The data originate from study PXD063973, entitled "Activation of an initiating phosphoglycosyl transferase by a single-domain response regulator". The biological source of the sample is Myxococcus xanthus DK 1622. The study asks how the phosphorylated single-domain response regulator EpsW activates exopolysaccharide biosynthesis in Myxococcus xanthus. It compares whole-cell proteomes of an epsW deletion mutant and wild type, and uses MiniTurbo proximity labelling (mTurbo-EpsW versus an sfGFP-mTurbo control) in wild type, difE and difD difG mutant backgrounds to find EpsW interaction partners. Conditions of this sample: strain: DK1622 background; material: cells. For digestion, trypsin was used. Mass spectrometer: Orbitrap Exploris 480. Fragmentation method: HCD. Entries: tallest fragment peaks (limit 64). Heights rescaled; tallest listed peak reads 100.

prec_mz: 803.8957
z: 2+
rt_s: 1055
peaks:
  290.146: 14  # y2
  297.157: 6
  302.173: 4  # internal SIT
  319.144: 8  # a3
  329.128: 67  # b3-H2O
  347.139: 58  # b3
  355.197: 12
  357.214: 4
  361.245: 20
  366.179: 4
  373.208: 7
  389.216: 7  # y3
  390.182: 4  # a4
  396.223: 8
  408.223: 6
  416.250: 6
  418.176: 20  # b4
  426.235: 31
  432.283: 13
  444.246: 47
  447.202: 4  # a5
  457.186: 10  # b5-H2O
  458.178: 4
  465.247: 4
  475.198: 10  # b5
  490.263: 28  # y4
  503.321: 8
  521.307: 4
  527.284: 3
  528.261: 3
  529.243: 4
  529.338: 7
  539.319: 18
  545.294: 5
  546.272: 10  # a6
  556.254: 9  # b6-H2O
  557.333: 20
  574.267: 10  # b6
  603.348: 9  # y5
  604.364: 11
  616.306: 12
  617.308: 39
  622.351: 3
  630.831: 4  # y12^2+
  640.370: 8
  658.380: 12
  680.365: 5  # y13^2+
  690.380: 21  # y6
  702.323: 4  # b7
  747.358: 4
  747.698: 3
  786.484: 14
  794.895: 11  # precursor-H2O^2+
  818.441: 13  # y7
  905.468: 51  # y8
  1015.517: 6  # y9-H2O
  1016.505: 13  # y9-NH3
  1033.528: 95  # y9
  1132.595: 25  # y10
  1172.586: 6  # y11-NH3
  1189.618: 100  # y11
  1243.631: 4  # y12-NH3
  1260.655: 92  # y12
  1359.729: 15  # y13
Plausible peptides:
1. C[+57.0215]SVAGVQSQSITVDR (near certain, 99%)
Mods: carbamidomethylation on C1
Molecular formula: C64H111N21O25S
Calculated mass: 1605.7781 Da
Mass error: -0.8 ppm
Share of listed intensity explained: 68%
Neutral mass: 1605.777 Da
Residues whose order the peaks leave open: C1-S2, D14-R15